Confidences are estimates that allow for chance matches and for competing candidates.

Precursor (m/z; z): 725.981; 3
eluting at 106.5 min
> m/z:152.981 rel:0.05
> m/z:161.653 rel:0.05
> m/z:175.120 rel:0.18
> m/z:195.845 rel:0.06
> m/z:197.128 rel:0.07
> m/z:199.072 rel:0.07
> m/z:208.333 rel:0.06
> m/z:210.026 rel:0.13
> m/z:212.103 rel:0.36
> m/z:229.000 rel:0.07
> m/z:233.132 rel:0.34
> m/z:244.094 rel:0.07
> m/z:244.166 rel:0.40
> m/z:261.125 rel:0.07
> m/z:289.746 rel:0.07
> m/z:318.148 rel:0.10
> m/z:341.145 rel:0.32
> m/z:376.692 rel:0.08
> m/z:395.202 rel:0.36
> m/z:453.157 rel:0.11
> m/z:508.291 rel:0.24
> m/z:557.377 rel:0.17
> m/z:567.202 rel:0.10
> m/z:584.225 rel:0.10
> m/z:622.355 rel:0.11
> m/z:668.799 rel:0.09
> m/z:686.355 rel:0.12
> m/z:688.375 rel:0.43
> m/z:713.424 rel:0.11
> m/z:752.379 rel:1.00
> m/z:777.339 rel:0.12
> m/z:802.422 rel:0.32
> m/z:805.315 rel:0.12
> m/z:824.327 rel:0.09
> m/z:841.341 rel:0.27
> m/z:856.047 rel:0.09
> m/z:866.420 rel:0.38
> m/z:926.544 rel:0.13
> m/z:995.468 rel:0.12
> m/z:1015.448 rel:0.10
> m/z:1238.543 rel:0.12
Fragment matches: y1 (175.120) | y3 (395.202) | y4 (508.291) | y6 (752.379) | y6++ (376.692) | y7 (866.420) | y8 (995.468) | y10 (1238.543) | b2 (261.125) | b3 (318.148) | b8 (841.341) | y6-CH4SO (688.375) | y7-CH4SO (802.422) | b2-CH4SO (197.128) | b8-CH4SO (777.339) | a2 (233.132) | int. PN (212.103) | int. NE (244.094) | int. EPN (341.145)
Assignment: M[Oxidation]LGGSSYEPNEENPM[Oxidation]LGYR (confidence 0.99)
Elemental formula: C91H138N24O34S2; Monoisotopic mass: 2174.9249 Da; Share of listed intensity explained: 68%; Backbone bonds with an ion: 10 of 18; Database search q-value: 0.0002; Source protein: Phosphoenolpyruvate synthase (ppsA, P56070); Residues: 600-618; Stretches of unproven order: M1-L2, G4-E8, N10-E11, P14-M15, G17-Y18

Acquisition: Sample details: organism: Helicobacter pylori. Proteins were cut into peptides with trypsin.